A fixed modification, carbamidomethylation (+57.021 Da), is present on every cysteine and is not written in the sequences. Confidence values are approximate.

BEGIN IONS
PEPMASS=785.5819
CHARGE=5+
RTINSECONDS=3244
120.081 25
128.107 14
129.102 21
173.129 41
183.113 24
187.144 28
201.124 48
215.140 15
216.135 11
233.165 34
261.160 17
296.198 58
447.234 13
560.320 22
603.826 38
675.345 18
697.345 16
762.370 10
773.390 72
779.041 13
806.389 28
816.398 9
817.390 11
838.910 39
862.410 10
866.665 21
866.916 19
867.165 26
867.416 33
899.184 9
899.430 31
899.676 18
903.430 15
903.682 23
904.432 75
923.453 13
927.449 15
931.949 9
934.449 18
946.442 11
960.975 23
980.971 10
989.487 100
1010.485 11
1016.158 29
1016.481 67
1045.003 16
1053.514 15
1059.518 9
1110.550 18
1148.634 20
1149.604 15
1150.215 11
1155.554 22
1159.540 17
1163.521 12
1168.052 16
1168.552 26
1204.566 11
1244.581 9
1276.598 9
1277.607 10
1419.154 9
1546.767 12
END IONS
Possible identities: {"VTLFSDSKPLGSEDIDNQGLMMPKEEKQMDLNTGR": "good, 90%"}
Modifications: none | Precursor error: -0.5 ppm | Matched intensity: 59% | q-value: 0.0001 | From protein: Ribosome biogenesis protein BMS1 homolog (BMS1, Q14692) | Protein positions: 392-426 | Residues the ladder does not order: V1-T2, L3-K8, P9-I15, P23-K27, N32-R35
Peak assignments:
mz,ion
989.487,y17^2
904.432,y15^2
773.390,y13^2
296.198,b3-H2O
201.124,b2
173.129,a2
838.910,y14^2
233.165,internal LF-CO
1016.158,y27^3
806.389,y7
187.144,internal TL-CO
1168.552,y20^2 13C
120.081,F immonium
183.113,b2-H2O
960.975,y16^2
560.320,y5
1110.550,y19^2
675.345,y6
934.449,y8
1159.540,y20-NH3^2
261.160,internal LF
1168.052,y20^2
1045.003,y18-NH3^2
215.140,internal TL
1053.514,y18^2
779.041,y20^3
447.234,y4
216.135,internal SK
980.971,y17-NH3^2

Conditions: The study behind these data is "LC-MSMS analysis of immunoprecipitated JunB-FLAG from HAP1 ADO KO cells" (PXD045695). The sample comes from Homo sapiens. Recorded for this sample: strain: HAP1; material: cells; genotype: ADO knockout, transfected with JUNB-FLAG plasmid; health: chronic myelogenous leukemia derived cell line; treatment: non-targeting control siRNA; dose: 25 nM siRNA; medium: IMDM; extract: JUNB-FLAG immunoprecipitation (Flag-Trap), Arg-C digest. Setup: Orbitrap Eclipse, HCD.